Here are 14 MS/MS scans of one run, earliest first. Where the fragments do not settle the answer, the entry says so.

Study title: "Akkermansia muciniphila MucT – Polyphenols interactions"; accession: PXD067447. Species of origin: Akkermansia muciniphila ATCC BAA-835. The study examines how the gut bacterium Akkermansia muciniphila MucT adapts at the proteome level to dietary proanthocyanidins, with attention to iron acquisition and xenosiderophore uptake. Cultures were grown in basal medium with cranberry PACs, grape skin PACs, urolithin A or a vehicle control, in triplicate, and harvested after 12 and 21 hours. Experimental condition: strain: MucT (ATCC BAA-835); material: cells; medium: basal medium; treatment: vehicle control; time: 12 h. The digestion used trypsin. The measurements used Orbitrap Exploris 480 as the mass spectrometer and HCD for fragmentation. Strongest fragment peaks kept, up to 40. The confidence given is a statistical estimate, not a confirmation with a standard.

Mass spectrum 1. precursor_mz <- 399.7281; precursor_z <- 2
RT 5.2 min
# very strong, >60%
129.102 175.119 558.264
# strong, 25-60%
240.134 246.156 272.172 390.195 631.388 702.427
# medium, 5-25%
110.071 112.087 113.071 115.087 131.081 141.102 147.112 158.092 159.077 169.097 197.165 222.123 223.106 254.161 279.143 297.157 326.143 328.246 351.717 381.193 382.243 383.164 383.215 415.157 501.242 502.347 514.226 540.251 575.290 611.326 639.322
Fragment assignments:
110.071	imm(H)
129.102	y1-H2O+
147.112	y1+
540.251	y5-NH3+
Proposed peptide: KLADSHK
How sure: 60%
Close rivals: none in contention

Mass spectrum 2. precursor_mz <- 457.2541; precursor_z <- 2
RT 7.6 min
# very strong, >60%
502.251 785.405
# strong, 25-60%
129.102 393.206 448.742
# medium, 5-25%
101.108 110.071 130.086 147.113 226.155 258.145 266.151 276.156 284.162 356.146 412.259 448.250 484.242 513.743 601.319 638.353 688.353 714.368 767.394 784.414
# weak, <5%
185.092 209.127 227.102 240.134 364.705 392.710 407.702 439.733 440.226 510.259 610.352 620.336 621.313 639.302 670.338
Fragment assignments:
101.108	a1+
129.102	y1-H2O+
130.086	y1-NH3+
147.113	y1+
185.092	PS internal
209.127	b2-NH3+
226.155	b2+
227.102	PE internal
258.145	y2-H2O+
266.151	PSV-H2O internal
276.156	y2+
284.162	PSV internal
356.146	PEE internal
393.206	y7++
412.259	b4+
448.250	precursor-H2O++
448.742	precursor-NH3++
484.242	y4-H2O+
502.251	y4+
510.259	PSVPE internal
601.319	y5+
610.352	a6+
620.336	b6-H2O+
638.353	b6+
639.302	PSVPEE internal
670.338	y6-H2O+
688.353	y6+
767.394	b7+
785.405	y7+
Proposed peptide: KPSVPEEK
How sure: 99%
Close rivals: none in contention
PTMs: none
Elemental formula: C40H68N10O14
Calculated monoisotopic mass: 912.4916 Da
Cleavages seen: 6 of 7
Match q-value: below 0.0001
Order not fixed by the main ion series: P5-E6

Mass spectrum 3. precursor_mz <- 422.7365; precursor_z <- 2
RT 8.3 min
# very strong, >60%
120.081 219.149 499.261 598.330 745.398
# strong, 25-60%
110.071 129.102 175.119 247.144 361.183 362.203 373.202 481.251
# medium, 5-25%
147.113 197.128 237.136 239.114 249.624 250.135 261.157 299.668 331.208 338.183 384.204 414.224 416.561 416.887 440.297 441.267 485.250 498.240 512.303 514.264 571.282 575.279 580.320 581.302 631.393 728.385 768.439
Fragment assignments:
110.071	imm(H)
120.081	imm(F)
129.102	y1-H2O+
147.113	y1+
219.149	a2+
237.136	VH internal
239.114	HT internal
247.144	b2+
250.135	y4++
261.157	y2+
299.668	y5++
338.183	VHT internal
362.203	y3+
373.202	y6++
384.204	FVH internal
414.224	precursor-NH3++
481.251	y4-H2O+
485.250	FVHT internal
499.261	y4+
580.320	y5-H2O+
581.302	y5-NH3+
598.330	y5+
745.398	y6+
Proposed peptide: VFVHTNK
How sure: 99%
Close rivals: none in contention
PTMs: none
Elemental formula: C39H61N11O10
Calculated monoisotopic mass: 843.4603 Da
Cleavages seen: 6 of 6
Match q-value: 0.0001
Order not fixed by the main ion series: none
Likely interfering peptide: VRALVNDHGER, 3+, precursor 422.56. Ions: y1+ 175.119, y3+ 361.183, b4+ 440.297, y4+ 498.240, b7+ 768.439

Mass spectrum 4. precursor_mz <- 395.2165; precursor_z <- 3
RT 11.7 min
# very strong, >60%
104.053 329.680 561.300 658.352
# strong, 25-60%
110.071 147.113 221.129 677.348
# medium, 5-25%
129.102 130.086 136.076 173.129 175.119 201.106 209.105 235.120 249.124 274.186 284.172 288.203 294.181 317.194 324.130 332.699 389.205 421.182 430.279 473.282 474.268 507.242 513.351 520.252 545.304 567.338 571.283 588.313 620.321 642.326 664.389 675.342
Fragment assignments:
110.071	imm(H)
175.119	y1+
209.105	b2+
284.172	y5++
294.181	PVP internal
317.194	y3+
324.130	b3+
332.699	y6++
421.182	b4+
430.279	y4+
520.252	b5+
567.338	y5+
664.389	y6+
Proposed peptide: HADPVPHLAAR
How sure: 99%
Close rivals: none in contention
PTMs: none
Elemental formula: C52H82N18O14
Calculated monoisotopic mass: 1182.6258 Da
Cleavages seen: 8 of 10
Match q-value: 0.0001
Order not fixed by the main ion series: H1-A2

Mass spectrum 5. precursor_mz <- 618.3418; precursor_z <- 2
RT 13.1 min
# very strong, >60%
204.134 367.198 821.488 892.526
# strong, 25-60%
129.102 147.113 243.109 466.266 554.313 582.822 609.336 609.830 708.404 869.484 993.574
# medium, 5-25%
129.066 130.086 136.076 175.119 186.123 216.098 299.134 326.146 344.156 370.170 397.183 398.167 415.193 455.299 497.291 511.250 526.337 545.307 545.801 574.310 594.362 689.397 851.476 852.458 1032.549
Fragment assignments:
129.066	b2+
129.102	y1-H2O+
130.086	y1-NH3+
136.076	imm(Y)
147.113	y1+
186.123	y2-H2O+
204.134	y2+
216.098	NT internal
243.109	b3+
326.146	b4-H2O+
344.156	b4+
367.198	y3+
397.183	b5-H2O+
398.167	b5-NH3+
415.193	b5+
455.299	LNKV internal
466.266	y4+
497.291	y9++
511.250	b6-NH3+
545.307	y10-H2O++
545.801	y10-NH3++
554.313	y10++
574.310	y11-NH3++
582.822	y11++
594.362	y5+
609.336	precursor-H2O++
609.830	precursor-NH3++
708.404	y6+
821.488	y7+
851.476	b9-H2O+
852.458	b9-NH3+
869.484	b9+
892.526	y8+
993.574	y9+
1032.549	b10+
Proposed peptide: AGNTALNKVYGK
How sure: 99%
Close rivals: none in contention
PTMs: none
Elemental formula: C54H90N16O17
Calculated monoisotopic mass: 1234.6670 Da
Cleavages seen: 11 of 11
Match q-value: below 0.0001
Order not fixed by the main ion series: none

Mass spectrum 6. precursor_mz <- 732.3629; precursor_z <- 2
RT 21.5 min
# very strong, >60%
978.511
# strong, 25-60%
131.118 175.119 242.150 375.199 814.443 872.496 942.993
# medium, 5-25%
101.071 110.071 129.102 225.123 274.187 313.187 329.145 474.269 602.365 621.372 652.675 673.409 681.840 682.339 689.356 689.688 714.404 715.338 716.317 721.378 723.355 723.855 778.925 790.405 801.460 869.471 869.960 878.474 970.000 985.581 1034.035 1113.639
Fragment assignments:
110.071	imm(H)
129.102	y1-H2O+
681.840	y11++
682.339	y11++ iso1
716.317	b6-H2O+
723.355	precursor-H2O++
723.855	precursor-NH3++
Proposed peptide: TPEYKDFLGEHK
How sure: 60%
Close rivals: none in contention

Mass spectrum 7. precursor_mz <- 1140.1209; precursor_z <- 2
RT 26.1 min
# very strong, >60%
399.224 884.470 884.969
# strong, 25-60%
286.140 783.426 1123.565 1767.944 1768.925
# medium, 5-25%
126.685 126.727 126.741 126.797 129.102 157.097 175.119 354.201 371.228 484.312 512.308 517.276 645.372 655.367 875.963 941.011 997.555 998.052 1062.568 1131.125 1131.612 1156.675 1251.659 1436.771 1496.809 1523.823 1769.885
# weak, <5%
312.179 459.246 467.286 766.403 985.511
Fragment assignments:
129.102	a2+
157.097	b2+
175.119	y1+
286.140	b3+
312.179	y2+
371.228	a4+
399.224	b4+
459.246	y3+
484.312	a5+
512.308	b5+
517.276	PFSGK internal
645.372	PFSGKK internal
655.367	y5+
766.403	y6-NH3+
783.426	y6+
875.963	y16-NH3++
884.470	y16++
884.969	y16++ iso1
941.011	y17++
997.555	y18++
998.052	y18++ iso1
1123.565	y10+
1131.612	precursor-NH3++
1156.675	b11+
1251.659	y11+
1436.771	y13+
1496.809	b15+
1767.944	y16+
Proposed peptide: GVELIPFSGKKPAGDQPVFHR
How sure: 50%
Close rivals: GVELLPFSGKKPAGDQPVFHR 50%

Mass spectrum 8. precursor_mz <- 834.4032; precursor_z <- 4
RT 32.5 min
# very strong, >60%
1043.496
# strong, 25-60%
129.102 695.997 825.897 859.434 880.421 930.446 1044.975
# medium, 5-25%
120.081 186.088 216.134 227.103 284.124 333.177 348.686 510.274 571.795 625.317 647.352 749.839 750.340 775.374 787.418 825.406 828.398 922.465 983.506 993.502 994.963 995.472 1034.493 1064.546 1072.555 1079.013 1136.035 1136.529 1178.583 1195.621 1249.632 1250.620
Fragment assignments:
120.081	imm(F)
129.102	y1-H2O+
186.088	AN internal
216.134	b2+
227.103	PE internal
284.124	PDA internal
333.177	y3+
510.274	b4+
625.317	b12++
647.352	y5+
695.997	y18+++
828.398	y14++
859.434	y7+
880.421	b8+
930.446	y16++
993.502	b9+
994.963	y17++
995.472	y17++ iso1
1034.493	y18-H2O++
1043.496	y18++
1064.546	b10+
1079.013	y19++
1136.035	y20++
1136.529	y20++ iso1
1178.583	b11+
1195.621	y10+
1249.632	b12+
Proposed peptide: SKFFSPDALANAPEGFECLDAKHPDWKGEK
How sure: 90%
Close rivals: none in contention
PTMs: none
Elemental formula: C151H220N38O46S
Calculated monoisotopic mass: 3333.5765 Da
Cleavages seen: 14 of 29
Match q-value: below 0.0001
Order not fixed by the main ion series: S1-K2, S5-A8, G15-F16, E17-D20, A21-H23, P24-D25, W26-K27, G28-K30

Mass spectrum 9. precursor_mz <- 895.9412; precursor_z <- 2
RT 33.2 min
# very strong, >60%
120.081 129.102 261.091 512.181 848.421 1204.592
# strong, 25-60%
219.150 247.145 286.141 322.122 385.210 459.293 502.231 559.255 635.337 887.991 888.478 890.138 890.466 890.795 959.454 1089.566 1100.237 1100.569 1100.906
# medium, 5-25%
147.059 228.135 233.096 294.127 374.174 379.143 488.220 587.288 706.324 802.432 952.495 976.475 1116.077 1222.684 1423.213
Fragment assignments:
129.102	y1-H2O+
233.096	a2+
261.091	b2+
374.174	b3+
488.220	b4+
587.288	b5+
848.421	y8+
959.454	y9-NH3+
976.475	y9+
1089.566	y10+
1204.592	y11+
Proposed peptide: MEINVDIQPDCTATLK
How sure: 90%
Close rivals: none in contention
PTMs: none
Elemental formula: C75H127N19O27S2
Calculated monoisotopic mass: 1789.8590 Da
Cleavages seen: 7 of 15
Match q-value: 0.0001
Order not fixed by the main ion series: M1-E2, P9-K16

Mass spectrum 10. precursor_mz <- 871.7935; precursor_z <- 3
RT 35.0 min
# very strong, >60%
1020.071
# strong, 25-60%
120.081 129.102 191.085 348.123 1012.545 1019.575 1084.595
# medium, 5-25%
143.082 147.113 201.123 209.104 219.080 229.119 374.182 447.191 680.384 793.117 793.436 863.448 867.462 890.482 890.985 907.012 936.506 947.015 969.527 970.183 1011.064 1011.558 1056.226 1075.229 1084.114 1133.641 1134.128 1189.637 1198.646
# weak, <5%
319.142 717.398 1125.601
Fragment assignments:
129.102	y1-H2O+
147.113	y1+
191.085	a2+
219.080	b2+
348.123	b3+
447.191	b4+
1011.064	y18-NH3++
1011.558	y18-NH3++ iso1
1019.575	y18++
1189.637	y21-NH3++
Proposed peptide: SMEVEPETLAVLRKVNALNNEEK
How sure: 60%
Close rivals: none in contention

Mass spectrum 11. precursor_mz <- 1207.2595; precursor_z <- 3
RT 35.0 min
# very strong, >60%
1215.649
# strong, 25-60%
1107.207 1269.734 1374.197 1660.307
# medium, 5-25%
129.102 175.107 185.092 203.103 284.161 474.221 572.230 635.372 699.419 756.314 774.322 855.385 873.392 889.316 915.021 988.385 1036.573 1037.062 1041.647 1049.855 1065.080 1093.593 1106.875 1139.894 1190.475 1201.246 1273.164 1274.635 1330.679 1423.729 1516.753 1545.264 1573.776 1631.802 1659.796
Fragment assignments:
129.102	y1-H2O+
175.107	a2+
185.092	b2-H2O+
203.103	b2+
284.161	b3-H2O+
474.221	b5+
635.372	y11++
699.419	y12++
756.314	b9-H2O+
774.322	b9+
855.385	b10-H2O+
873.392	b10+
915.021	y17++
1036.573	y20++
1041.647	y9+
1065.080	y21++
1093.593	y22++
1106.875	y34+++
1107.207	y34+++ iso1
1139.894	y35+++
1190.475	b13+
1201.246	precursor-H2O+++
1215.649	y24++
1269.734	y11+
1273.164	y25++
1330.679	y26++
1374.197	y27++
1423.729	y28++
1516.753	y30++
1545.264	y31++
1573.776	y32++
1659.796	y34++
1660.307	y34++ iso1
Proposed peptide: TTVGDGGGEVSDDPFGGGGESSSGLKPMPSIRSLLQK
How sure: 90%
Close rivals: none in contention
PTMs: none
Elemental formula: C152H247N43O57S
Calculated monoisotopic mass: 3618.7472 Da
Cleavages seen: 17 of 36
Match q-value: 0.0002
Order not fixed by the main ion series: G4-D5, G8-E9, P14-F15, G18-E20, S21-L25, P27-M28, P29-K37

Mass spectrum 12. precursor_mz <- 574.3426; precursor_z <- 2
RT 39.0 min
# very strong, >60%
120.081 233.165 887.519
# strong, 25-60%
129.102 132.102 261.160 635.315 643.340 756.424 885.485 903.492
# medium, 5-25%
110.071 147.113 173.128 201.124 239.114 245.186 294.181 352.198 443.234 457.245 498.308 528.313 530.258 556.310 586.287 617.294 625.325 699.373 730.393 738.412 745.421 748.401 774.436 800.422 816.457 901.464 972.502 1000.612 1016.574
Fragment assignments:
120.081	imm(F)
132.102	y1+
173.128	SL-CO internal
201.124	SL internal
233.165	a2+
245.186	y2+
261.160	b2+
745.421	b7+
756.424	y8-H2O+
774.436	y8+
816.457	b8+
885.485	b9-H2O+
887.519	y9+
903.492	b9+
1000.612	y10+
1016.574	b10+
Proposed peptide: FLLDKGAASLL
How sure: 99%
Close rivals: none in contention
PTMs: none
Elemental formula: C54H90N12O15
Calculated monoisotopic mass: 1146.6649 Da
Cleavages seen: 7 of 10
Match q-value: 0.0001
Order not fixed by the main ion series: D4-A7
Likely interfering peptide: HTLPEGLATTLEYFK, 3+, precursor 573.97. Ions: y1+ 147.113, b2+ 239.114, y2+ 294.181, b3+ 352.198, y3+ 457.245, y4+ 586.287, b6+ 635.315, y5+ 699.373, b7+ 748.401, y6+ 800.422, y7+ 901.464, y8+ 972.502

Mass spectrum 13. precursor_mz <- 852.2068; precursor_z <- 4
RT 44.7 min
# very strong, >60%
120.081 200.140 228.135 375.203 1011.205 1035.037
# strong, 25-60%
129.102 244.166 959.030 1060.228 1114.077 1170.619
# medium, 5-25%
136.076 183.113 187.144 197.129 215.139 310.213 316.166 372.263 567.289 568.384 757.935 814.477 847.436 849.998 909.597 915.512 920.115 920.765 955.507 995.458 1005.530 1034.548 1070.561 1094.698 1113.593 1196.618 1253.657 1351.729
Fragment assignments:
120.081	imm(F)
129.102	y1-H2O+
136.076	imm(Y)
197.129	PV internal
200.140	a2+
228.135	b2+
244.166	y2+
316.166	FPA internal
372.263	y3+
375.203	b3+
568.384	y5+
757.935	y14++
814.477	y15++
849.998	y16++
915.512	y17++
959.030	y18++
1011.205	y29+++
1060.228	y30+++
1094.698	y10+
1196.618	y23++
Proposed peptide: NLFPATEKLDGCTVSMALYDAAGKLVEPVKPK
How sure: 90%
Close rivals: none in contention
PTMs: none
Elemental formula: C153H249N37O46S2
Calculated monoisotopic mass: 3404.7724 Da
Cleavages seen: 12 of 31
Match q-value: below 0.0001
Order not fixed by the main ion series: N1-L2, P4-L9, D10-V14, Y19-A22, G23-E27, P28-V29, P31-K32

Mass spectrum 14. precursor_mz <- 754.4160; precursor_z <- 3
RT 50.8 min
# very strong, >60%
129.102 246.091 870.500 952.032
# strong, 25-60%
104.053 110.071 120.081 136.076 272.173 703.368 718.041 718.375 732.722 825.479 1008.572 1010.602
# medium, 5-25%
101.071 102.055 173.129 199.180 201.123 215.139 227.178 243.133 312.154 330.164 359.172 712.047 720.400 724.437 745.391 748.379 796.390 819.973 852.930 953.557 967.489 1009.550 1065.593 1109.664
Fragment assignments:
102.055	imm(E)
104.053	imm(M)
136.076	imm(Y)
173.129	SI-CO internal
199.180	LL-CO internal
201.123	SI internal
215.139	EL-CO internal
227.178	LL internal
243.133	EL internal
246.091	b2+
272.173	y2+
312.154	ISE-H2O internal
330.164	ISE internal
359.172	b3+
724.437	y6+
819.973	y15++
825.479	y7+
870.500	y16++
952.032	y17++
1008.572	y18++
1010.602	y9+
1065.593	y19++
1109.664	y10+
Proposed peptide: MNIYTSISELVGKTPLLEPR
How sure: 99%
Close rivals: none in contention
PTMs: none
Elemental formula: C101H169N25O31S
Calculated monoisotopic mass: 2260.2137 Da
Cleavages seen: 10 of 19
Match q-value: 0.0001
Order not fixed by the main ion series: S6-L10, G12-K13, P15-E18, P19-R20